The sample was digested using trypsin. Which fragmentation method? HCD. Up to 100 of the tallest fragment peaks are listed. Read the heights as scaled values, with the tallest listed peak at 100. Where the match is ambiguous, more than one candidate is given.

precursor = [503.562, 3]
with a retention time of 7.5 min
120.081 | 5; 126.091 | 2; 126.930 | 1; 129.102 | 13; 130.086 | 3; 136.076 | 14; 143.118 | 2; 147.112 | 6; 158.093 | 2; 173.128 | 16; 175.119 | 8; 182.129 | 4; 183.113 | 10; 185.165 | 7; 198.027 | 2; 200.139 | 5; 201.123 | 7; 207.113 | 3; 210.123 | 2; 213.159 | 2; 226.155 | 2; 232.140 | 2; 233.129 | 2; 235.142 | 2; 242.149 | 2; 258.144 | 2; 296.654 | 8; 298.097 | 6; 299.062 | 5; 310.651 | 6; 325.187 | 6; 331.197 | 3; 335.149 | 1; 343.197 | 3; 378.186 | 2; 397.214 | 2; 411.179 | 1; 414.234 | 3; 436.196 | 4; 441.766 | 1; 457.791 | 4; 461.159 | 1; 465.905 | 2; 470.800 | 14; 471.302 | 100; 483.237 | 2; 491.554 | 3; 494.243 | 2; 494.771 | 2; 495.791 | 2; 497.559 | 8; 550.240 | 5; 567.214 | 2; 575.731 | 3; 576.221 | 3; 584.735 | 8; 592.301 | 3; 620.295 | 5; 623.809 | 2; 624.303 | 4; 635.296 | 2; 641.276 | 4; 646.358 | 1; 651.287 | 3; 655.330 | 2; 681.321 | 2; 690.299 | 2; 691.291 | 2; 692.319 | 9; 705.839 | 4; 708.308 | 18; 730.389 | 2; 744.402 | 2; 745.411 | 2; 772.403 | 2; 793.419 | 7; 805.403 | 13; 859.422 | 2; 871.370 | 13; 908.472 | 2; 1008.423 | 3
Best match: QVIC(cam)HYGTNTC(cam)R [confident]
Mods: carbamidomethylation on C4 and carbamidomethylation on C11
Calculated mass: 1507.6660 Da
Share of listed intensity explained: 27%
Bond coverage: 10 of 11
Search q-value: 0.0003
Neutral mass: 1507.664 Da
Residues the ladder does not order: Q1-V2
Fragment ions: y6 (708.308) | immonium Y (136.076) | y7 (871.370) | parent-H2O+++ (497.559) | y9++ (584.735) | y1 (175.119) | b5-H2O++ (310.651) | b5-H2O (620.295) | a2 (200.139) | y4 (550.240) | y3 (436.196) | y10++ (641.276) | y9-NH3++ (576.221) | y5 (651.287) | y9-H2O++ (575.731) | y8 (1008.423) | b2-H2O (210.123) | b4-H2O (483.237) | y6-H2O (690.299) | y1-NH3 (158.093) | internal IC(cam)H (411.179) | internal C(cam)HY (461.159) | y2 (335.149)